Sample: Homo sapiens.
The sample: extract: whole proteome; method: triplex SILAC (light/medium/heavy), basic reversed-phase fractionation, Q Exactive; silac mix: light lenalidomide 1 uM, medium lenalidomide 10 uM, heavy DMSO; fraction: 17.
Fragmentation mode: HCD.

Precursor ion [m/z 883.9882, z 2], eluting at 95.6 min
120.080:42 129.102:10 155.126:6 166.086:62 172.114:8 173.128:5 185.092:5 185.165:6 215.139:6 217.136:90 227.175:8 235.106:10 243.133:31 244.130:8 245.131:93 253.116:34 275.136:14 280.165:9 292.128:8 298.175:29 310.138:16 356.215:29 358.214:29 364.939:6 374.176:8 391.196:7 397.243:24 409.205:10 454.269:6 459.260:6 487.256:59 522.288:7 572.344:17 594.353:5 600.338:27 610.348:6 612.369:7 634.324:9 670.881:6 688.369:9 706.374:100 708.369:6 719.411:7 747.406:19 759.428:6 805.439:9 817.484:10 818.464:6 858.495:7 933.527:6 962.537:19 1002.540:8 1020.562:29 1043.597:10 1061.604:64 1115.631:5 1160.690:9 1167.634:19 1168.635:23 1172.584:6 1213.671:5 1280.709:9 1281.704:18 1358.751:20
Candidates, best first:
  MILELFSKVPSLVGSF (0.99)
Calculated mass: 1765.9688 Da
Precursor error: -3.9 ppm
Intensity explained: 85%
Observed mass: 1765.962 Da
Peaks accounted for:
120.080 42 imm F
129.102 10 unassigned
155.126 6 unassigned
166.086 62 y1
172.114 8 unassigned
173.128 5 unassigned
185.092 5 internal-PS
185.165 6 unassigned
215.139 6 internal-LE-CO
217.136 90 a2
227.175 8 internal-IL
235.106 10 y2-H2O
243.133 31 internal-LE
244.130 8 unassigned
245.131 93 b2
253.116 34 y2
275.136 14 unassigned
280.165 9 internal-PSL-H2O
292.128 8 y3-H2O
298.175 29 internal-PSL
310.138 16 y3
356.215 29 internal-ILE
358.214 29 b3
364.939 6 unassigned
374.176 8 unassigned
391.196 7 y4-H2O
397.243 24 internal-VPSL
409.205 10 y4
454.269 6 unassigned
459.260 6 a4
487.256 59 b4
522.288 7 y5
572.344 17 a5
594.353 5 unassigned
600.338 27 b5
610.348 6 unassigned
612.369 7 unassigned
634.324 9 unassigned
670.881 6 b12-H2O^2
688.369 9 y7-H2O
706.374 100 y7
708.369 6 unassigned
719.411 7 a6
747.406 19 b6
759.428 6 unassigned
805.439 9 y8
817.484 10 unassigned
818.464 6 y15^2
858.495 7 unassigned
933.527 6 y9
962.537 19 b8
1002.540 8 y10-H2O
1020.562 29 y10
1043.597 10 b9-H2O
1061.604 64 b9
1115.631 5 unassigned
1160.690 9 unassigned
1167.634 19 y11
1168.635 23 y11 iso1
1172.584 6 unassigned
1213.671 5 unassigned
1280.709 9 y12
1281.704 18 unassigned
1358.751 20 b12